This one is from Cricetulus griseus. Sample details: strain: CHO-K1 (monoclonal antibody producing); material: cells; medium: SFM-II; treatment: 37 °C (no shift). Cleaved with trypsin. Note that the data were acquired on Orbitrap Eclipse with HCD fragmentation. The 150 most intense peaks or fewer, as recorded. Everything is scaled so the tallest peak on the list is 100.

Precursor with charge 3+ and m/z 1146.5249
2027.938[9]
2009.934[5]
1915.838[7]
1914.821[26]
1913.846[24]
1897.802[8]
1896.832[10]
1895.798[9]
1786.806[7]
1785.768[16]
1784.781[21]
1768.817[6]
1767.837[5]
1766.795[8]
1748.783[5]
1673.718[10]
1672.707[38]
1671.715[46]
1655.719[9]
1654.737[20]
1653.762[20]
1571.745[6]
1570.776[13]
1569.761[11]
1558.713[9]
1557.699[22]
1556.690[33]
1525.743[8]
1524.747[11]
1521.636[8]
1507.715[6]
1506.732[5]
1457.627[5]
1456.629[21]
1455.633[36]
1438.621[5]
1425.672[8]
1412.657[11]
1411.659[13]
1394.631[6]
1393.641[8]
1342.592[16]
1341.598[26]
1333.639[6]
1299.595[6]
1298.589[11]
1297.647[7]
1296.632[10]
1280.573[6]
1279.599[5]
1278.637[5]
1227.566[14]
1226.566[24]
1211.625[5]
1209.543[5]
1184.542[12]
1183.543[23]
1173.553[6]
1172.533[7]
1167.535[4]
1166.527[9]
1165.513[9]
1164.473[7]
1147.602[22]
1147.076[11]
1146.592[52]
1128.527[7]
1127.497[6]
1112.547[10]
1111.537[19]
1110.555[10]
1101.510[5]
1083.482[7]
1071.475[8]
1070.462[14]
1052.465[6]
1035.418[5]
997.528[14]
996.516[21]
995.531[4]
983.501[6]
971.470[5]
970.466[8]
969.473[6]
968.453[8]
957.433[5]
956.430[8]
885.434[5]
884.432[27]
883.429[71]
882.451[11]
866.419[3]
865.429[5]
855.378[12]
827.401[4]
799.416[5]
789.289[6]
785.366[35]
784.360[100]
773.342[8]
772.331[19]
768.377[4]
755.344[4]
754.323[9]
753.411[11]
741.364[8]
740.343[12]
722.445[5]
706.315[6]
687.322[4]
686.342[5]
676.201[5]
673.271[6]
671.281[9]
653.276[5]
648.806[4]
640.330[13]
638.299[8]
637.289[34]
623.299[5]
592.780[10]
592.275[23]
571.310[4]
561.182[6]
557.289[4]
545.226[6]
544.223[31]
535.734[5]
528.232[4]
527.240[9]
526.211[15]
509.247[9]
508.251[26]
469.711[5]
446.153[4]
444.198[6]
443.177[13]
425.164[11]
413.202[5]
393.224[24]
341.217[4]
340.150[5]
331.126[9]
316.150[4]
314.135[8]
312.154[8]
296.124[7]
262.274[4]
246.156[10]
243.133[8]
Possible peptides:
#1 EVPESETPVDTNLIELDTNDDDIVFEDFAR 0.99
Mods: none; Precursor mass error: -4.5 ppm; Explained intensity: 61%; Bond coverage: 22 of 29; Residues the ladder does not order: V2-E6, P8-V9, T11-N12, A29-R30
Peak assignments:
m/z 246.156: y2
m/z 393.224: y3
m/z 508.251: y4
m/z 637.289: y5
m/z 784.360: y6
m/z 883.429: y7
m/z 996.516: y8
m/z 1111.537: y9
m/z 1226.566: y10
m/z 1341.598: y11
m/z 1455.633: y12
m/z 1556.690: y13
m/z 1671.715: y14
m/z 1784.781: y15
m/z 1913.846: y16
m/z 1333.639: y23++
m/z 1654.737: y29++
m/z 671.281: b6
m/z 772.331: b7
m/z 968.453: b9
m/z 1083.482: b10
m/z 1298.589: b12
m/z 1411.659: b13
m/z 1524.747: b14
m/z 1653.762: b15
m/z 865.429: y7-H2O
m/z 866.419: y7-NH3
m/z 1209.543: y10-NH3
m/z 1438.621: y12-NH3
m/z 1766.795: y15-H2O
m/z 1895.798: y16-H2O
m/z 1896.832: y16-NH3
m/z 653.276: b6-H2O
m/z 754.323: b7-H2O
m/z 1280.573: b12-H2O
m/z 1393.641: b13-H2O
m/z 1506.732: b14-H2O
m/z 1507.715: b14-NH3
m/z 243.133: internal-IE
m/z 296.124: internal-PES-H2O
m/z 312.154: internal-PVD
m/z 314.135: internal-PES
m/z 316.150: internal-VDT
m/z 331.126: internal-DTN
m/z 341.217: internal-NLI
m/z 413.202: internal-VPES
m/z 443.177: internal-PESE
m/z 446.153: internal-DTND
m/z 544.223: internal-PESET
m/z 640.330: internal-PVDTNL
m/z 545.226: internal-PESET isotope
m/z 785.366: y6 isotope
m/z 884.432: y7 isotope
m/z 885.434: y7 2nd isotope
m/z 997.528: y8 isotope
m/z 1112.547: y9 isotope
m/z 1227.566: y10 isotope
m/z 1299.595: b12 isotope
m/z 1342.592: y11 isotope
m/z 1412.657: b13 isotope
m/z 1456.629: y12 isotope
m/z 1457.627: y12 2nd isotope
m/z 1525.743: b14 isotope
m/z 1557.699: y13 isotope
m/z 1558.713: y13 2nd isotope
m/z 1672.707: y14 isotope
m/z 1673.718: y14 2nd isotope